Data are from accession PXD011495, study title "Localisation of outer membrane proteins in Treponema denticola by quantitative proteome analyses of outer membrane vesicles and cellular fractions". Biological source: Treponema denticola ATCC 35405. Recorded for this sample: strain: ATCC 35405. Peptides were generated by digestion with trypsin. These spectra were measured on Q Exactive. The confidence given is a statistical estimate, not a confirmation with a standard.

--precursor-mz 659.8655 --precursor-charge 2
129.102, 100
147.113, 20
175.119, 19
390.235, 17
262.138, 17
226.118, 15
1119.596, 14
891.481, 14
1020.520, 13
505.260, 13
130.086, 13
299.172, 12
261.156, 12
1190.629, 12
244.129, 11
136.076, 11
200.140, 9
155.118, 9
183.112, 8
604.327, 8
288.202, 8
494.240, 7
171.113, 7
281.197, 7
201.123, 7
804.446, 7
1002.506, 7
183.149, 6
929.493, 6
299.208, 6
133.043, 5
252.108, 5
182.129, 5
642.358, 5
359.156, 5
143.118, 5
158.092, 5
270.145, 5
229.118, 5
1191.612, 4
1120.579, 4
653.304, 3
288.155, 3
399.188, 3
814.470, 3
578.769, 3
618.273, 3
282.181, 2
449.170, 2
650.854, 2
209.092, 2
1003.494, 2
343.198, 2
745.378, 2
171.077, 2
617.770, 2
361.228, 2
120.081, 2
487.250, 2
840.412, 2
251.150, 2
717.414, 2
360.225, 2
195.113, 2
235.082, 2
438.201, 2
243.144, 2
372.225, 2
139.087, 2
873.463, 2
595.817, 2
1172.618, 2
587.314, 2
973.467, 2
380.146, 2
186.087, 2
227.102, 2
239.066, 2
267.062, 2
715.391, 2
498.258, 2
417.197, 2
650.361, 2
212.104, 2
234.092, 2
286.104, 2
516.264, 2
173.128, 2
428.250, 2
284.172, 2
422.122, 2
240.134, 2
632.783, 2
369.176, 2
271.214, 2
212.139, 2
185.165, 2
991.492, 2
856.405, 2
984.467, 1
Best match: KAVESSLVDKDK
Probability: 0.99
Mods: none | Molecular formula: C56H99N15O21 | Protein: Proline--tRNA ligase (proS, Q73KJ8) | Residues: 567-578 | Taxon: Treponema denticola | Precursor neutral mass: 1317.716 Da | Order not shown by the fragments: none
Identified fragments: {"129.102": "y1-H2O", "130.086": "y1-NH3", "143.118": "internal AV-CO", "147.113": "y1", "171.113": "internal AV", "173.128": "internal SL-CO", "182.129": "b2-H2O", "183.112": "b2-NH3", "200.140": "b2", "201.123": "internal SL", "229.118": "internal VE", "244.129": "y2-H2O", "262.138": "y2", "270.145": "internal SSL-H2O", "271.214": "a3", "281.197": "b3-H2O", "282.181": "b3-NH3", "288.155": "internal SSL", "299.208": "b3", "343.198": "internal VDK", "359.156": "internal DKD", "372.225": "y3-H2O", "390.235": "y3", "417.197": "internal ESSL", "428.250": "b4", "487.250": "y4-H2O", "498.258": "b5-NH3", "505.260": "y4", "595.817": "y11^2", "604.327": "y5", "650.854": "precursor-H2O^2", "715.391": "b7", "717.414": "y6", "804.446": "y7", "814.470": "b8", "873.463": "y8-H2O", "891.481": "y8", "929.493": "b9", "1002.506": "y9-H2O", "1003.494": "y9-NH3", "1020.520": "y9", "1119.596": "y10", "1172.618": "b11", "1190.629": "y11"}